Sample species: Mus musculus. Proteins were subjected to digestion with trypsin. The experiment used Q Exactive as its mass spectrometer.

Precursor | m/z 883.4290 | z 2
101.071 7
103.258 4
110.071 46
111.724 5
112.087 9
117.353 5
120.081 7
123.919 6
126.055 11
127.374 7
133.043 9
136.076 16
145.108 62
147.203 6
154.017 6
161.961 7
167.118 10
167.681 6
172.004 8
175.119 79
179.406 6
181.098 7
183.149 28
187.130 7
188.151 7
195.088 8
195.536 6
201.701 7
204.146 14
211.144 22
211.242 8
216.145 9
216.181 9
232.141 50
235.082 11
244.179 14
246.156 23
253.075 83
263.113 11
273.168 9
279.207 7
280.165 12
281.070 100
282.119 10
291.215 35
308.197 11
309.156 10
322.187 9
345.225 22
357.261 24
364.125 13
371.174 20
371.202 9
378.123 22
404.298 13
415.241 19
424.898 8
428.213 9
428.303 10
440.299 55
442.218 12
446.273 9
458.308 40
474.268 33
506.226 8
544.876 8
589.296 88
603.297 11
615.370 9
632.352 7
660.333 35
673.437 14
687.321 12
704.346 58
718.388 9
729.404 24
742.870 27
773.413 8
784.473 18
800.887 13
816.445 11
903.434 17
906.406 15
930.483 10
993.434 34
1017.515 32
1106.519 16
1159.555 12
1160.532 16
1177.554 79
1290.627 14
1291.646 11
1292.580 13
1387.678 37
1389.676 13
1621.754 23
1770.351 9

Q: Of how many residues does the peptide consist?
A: The peptide has 15 residues.

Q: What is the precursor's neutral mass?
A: Take the m/z, subtract 1.00728, multiply what remains by 2, and you get 1764.843 Da.

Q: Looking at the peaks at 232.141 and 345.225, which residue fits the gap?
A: The difference is 113.084, which corresponds to leucine or isoleucine (L/I), residue mass 113.084.

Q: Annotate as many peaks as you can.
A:
110.071: imm H
112.087: imm R-NH3
120.081: imm F
145.108: tag ion
175.119: y1
204.146: a1
232.141: b1
282.119: int. SGH
322.187: y2
345.225: b2
442.218: y3-NH3
446.273: a3
474.268: b3
589.296: b4
603.297: y5
660.333: b5
687.321: y6-NH3
704.346: y6
773.413: b6
906.406: y8
993.434: y9
1106.519: y10
1159.555: y11-H2O
1160.532: y11-NH3
1177.554: y11
1292.580: y12

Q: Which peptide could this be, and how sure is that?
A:
- [iTRAQ4plex]-SLEDALSSDTSGHFR (99%)

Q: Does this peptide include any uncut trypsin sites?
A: No site was missed.